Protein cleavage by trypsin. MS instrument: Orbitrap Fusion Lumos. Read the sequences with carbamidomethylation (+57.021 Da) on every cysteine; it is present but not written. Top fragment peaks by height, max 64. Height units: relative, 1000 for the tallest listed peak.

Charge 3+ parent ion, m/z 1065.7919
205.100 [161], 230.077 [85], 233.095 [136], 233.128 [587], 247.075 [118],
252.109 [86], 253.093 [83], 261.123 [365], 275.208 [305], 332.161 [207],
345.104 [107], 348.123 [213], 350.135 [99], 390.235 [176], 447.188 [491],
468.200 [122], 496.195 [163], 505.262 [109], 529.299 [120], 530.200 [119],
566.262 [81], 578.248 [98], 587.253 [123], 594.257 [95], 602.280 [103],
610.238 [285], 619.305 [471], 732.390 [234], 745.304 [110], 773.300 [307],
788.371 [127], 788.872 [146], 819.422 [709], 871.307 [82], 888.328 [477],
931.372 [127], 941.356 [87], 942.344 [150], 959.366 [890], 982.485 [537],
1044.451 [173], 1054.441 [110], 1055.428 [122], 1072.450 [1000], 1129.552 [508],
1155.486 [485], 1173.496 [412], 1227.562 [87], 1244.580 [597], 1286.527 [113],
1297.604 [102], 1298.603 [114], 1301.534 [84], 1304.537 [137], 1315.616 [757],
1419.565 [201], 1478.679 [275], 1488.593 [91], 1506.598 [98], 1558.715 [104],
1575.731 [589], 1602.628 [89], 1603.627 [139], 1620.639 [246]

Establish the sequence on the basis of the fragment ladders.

Since the precursor at m/z 1065.7919 has charge 3+, its neutral mass is 3194.354 Da.

y-ion series, C-terminus onward, starting at 19.018 (water plus a proton):
y2 275.208: +256.190 = tentatively K + K
y3 390.235: +115.027 = D
y4 505.262: +115.027 = D
y5 619.305: +114.043 = N
y6 732.390: +113.085 = L/I
y7 819.422: +87.032 = S
y8 982.485: +163.063 = Y
y9 1129.552: +147.067 = F
y10 1244.580: +115.028 = D
y11 1315.616: +71.036 = A
y12 1478.679: +163.063 = Y
y13 1575.731: +97.052 = P
The gap from the last y ion to the whole peptide (MH+) is 1619.63, which corresponds to an unassigned stretch

b ladder as read from the N-terminus, with a proton (1.007) as the base:
b 496.195: +495.188 = an unassigned stretch
b 610.238: +114.043 = N
b 773.300: +163.062 = Y
b 888.328: +115.028 = D
b 959.366: +71.038 = A
b 1072.450: +113.084 = L/I
b 1173.496: +101.046 = T
b 1304.537: +131.041 = M
b 1419.565: +115.028 = D
b 1506.598: +87.033 = S
b 1620.639: +114.041 = N

The steps fix <gap 495.188>NYDALTMDSNPYADFYSLNDD<gap 256.190>, where a mass stands for residues that they leave open. I and L are not distinguished.

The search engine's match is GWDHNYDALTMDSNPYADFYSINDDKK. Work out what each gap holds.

495.188 = GWDH (calculated 495.187)
256.190 = KK (calculated 256.190)
The whole peptide comes to 3194.356 Da, against 3194.354 measured.

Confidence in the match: near certain, 99%
Annotation: internal-TM-CO at 205.100 | internal-ND at 230.077 | internal-TM at 233.095 | internal-PY-CO at 233.128 | internal-MD at 247.075 | internal-HN at 252.109 | internal-DH at 253.093 | internal-PY at 261.123 | y2 at 275.208 | internal-PYA at 332.161 | internal-NDD at 345.104 | internal-TMD at 348.123 | internal-YDA at 350.135 | y3 at 390.235 | internal-PYAD at 447.188 | a4 at 468.200 | b4 at 496.195 | y4 at 505.262 | internal-DHNY at 530.200 | b10-H2O++ at 578.248 | b10++ at 587.253 | internal-PYADF at 594.257 | y5-NH3 at 602.280 | b5 at 610.238 | y5 at 619.305 | y6 at 732.390 | a6 at 745.304 | b6 at 773.300 | y13++ at 788.371 | y13++ isotope at 788.872 | y7 at 819.422 | b7-NH3 at 871.307 | b7 at 888.328 | a8 at 931.372 | b8-H2O at 941.356 | b8-NH3 at 942.344 | b8 at 959.366 | y8 at 982.485 | a9 at 1044.451 | b9-H2O at 1054.441 | b9-NH3 at 1055.428 | b9 at 1072.450 | y9 at 1129.552 | b10-H2O at 1155.486 | b10 at 1173.496 | y10-NH3 at 1227.562 | y10 at 1244.580 | b11-H2O at 1286.527 | y11-H2O at 1297.604 | y11-H2O isotope at 1298.603 | b11 at 1304.537 | y11 at 1315.616 | b12 at 1419.565 | y12 at 1478.679 | b13-H2O at 1488.593 | b13 at 1506.598 | y13-NH3 at 1558.715 | y13 at 1575.731 | b14-H2O at 1602.628 | b14-NH3 at 1603.627 | b14 at 1620.639